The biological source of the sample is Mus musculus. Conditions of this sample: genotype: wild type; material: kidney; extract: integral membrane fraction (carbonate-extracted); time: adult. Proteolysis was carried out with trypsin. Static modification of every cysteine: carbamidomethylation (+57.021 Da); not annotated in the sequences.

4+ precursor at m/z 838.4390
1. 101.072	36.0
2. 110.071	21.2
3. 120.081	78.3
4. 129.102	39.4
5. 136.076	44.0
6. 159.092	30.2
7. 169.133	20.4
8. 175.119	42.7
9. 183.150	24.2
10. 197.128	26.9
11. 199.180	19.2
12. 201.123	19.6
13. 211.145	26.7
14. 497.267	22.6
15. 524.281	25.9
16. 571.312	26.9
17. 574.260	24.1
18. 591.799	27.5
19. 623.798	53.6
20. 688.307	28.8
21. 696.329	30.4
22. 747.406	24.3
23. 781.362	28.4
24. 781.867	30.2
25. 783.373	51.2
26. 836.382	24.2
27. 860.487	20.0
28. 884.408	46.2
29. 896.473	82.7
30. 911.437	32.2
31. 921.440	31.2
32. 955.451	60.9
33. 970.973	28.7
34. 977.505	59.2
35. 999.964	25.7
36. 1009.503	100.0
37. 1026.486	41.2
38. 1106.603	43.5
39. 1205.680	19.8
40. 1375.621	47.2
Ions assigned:
175.119  y1
623.798  y11^2
781.362  y14^2
911.437  y16^2
1009.503  y18^2
571.312  b5
896.473  b8
497.267  b9^2
1106.603  b10
1205.680  b11
591.799  y11-64^2
977.505  y18-64^2
101.072  immonium Q
120.081  immonium F
781.867  y14^2 13C
Plausible peptides:
#1 KLEAEPDLPLVQPVFITVDPERDDVAAM[+15.9949]AR: 90%
Molecular formula: C148H240N38O48S
Error: +1.2 ppm
Explained intensity: 47%
Bonds covered: 10 of 29
Protein match: Protein SCO2 homolog, mitochondrial (Sco2, Q8VCL2)
Location: 139-168
Observed mass: 3349.727 Da
Order not fixed by the main ion series: K1-E5, P6-L8, P13-V14, F15-I16, T17-D19, P20-A29